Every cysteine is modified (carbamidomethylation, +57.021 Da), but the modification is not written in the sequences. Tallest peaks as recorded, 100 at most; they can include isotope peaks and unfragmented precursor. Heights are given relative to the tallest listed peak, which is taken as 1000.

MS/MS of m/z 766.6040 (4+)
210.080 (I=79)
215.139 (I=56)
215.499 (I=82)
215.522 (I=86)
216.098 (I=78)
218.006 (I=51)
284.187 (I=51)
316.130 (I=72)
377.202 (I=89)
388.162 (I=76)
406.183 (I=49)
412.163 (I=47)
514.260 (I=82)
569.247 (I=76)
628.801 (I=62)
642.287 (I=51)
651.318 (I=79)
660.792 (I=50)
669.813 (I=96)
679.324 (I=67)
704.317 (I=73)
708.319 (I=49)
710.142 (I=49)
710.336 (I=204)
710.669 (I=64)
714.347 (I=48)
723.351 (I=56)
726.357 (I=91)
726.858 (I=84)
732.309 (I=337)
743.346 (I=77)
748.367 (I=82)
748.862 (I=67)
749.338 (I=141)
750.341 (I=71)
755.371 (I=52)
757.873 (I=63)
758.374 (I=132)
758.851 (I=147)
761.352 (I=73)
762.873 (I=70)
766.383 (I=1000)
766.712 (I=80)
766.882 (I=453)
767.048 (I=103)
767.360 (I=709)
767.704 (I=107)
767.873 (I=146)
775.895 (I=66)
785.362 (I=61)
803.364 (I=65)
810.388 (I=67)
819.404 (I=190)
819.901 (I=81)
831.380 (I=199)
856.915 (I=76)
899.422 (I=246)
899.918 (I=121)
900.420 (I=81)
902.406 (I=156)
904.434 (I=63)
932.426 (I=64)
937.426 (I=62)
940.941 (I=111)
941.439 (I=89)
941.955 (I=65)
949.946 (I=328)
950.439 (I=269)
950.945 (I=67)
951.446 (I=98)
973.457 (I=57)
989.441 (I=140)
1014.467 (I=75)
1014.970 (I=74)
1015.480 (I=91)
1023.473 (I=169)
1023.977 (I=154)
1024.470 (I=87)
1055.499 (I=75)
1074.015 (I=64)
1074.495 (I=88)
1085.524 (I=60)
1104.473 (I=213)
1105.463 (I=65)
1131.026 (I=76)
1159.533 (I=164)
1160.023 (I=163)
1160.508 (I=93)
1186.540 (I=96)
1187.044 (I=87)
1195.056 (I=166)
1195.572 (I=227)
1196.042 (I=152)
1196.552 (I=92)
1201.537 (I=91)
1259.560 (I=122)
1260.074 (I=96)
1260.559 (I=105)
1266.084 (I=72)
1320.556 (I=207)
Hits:
1. VDKSSSTVYM[+15.9949]QLSSLTSEDSAVYYCAR (confidence 90%)
Modified residues: oxidation on M10 | Calculated mass: 3062.3849 Da | Backbone bonds with an ion: 8 of 26 | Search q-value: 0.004 | Source protein: B cell antigen receptor (A2N1N0) | Taxon: Mus musculus | Measured neutral mass: 3062.387 Da | Order taken from the database: V1-T16, S17-E18, C25-R27
Peak labels: 732.309 y5, 1104.473 y9, 1320.556 y11, 831.380 y6, 902.406 y7, 758.851 y13-H2O^2, 989.441 y8, 669.813 b12-NH3^2, 569.247 y4, 406.183 y3

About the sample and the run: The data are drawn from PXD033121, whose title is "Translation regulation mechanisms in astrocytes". Sample organism: Mus musculus. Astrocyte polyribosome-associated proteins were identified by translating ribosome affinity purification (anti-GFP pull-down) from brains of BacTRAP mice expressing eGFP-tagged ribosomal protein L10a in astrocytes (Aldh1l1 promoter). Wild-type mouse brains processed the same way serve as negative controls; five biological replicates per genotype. Digestion of the proteins employed trypsin. How were the spectra acquired? On Q Exactive HF, using HCD.